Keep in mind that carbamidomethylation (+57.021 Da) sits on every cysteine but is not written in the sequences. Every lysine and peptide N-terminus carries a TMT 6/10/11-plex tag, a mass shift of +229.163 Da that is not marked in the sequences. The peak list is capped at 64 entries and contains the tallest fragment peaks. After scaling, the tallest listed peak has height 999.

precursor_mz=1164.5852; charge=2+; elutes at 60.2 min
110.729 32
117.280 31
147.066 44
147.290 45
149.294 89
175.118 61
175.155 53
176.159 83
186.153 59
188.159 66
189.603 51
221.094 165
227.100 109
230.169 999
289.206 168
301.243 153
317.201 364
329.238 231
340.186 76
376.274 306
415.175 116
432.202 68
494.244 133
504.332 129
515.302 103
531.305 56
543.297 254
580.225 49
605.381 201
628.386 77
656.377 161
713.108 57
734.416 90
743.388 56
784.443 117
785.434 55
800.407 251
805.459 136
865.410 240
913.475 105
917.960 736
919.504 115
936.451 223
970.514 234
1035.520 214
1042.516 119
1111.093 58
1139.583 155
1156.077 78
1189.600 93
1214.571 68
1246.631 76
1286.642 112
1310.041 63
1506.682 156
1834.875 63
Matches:
1. SPELQEEFGYNAETQK (very high, 99%)
Mods: only the fixed ones; Formula: C97[13C]8H160N22[15N]2O35; Theoretical neutral mass: 2327.1687 Da; Precursor error: -5.5 ppm; Explained intensity: 51%; Bonds covered: 14 of 15; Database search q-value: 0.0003; Order not shown by the fragments: P2-E3
Peak assignments:
whole tag 230.169
a1 289.206
b1 317.201
internal PEL 340.186
y1 376.274
y2 504.332
a3 515.302
b3 543.297
y3 605.381
a4 628.386
b4 656.377
y4 734.416
b5 784.443
y5 805.459
b6 913.475
y6 919.504
b7 1042.516
y8 1139.583
parent-NH3++ 1156.077
b8 1189.600
b9 1246.631
y9 1286.642
b11-NH3 1506.682

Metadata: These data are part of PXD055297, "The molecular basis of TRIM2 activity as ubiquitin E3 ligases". Species listed for the study: Homo sapiens and Mus musculus. Lysis, reduction/alkylation, SP3 trypsin digestion, TMT isobaric labelling, pooling, offline high pH reversed-phase fractionation; nanoLC C18 with DDA on Orbitrap Fusion Lumos, positive mode. Conditions of this sample: method: TMT isobaric labelling, high pH reversed-phase fractionation, nanoLC-MS/MS DDA; fraction: fraction 7. Peptides were produced with trypsin as the protease. The experiment used HCD for fragmentation.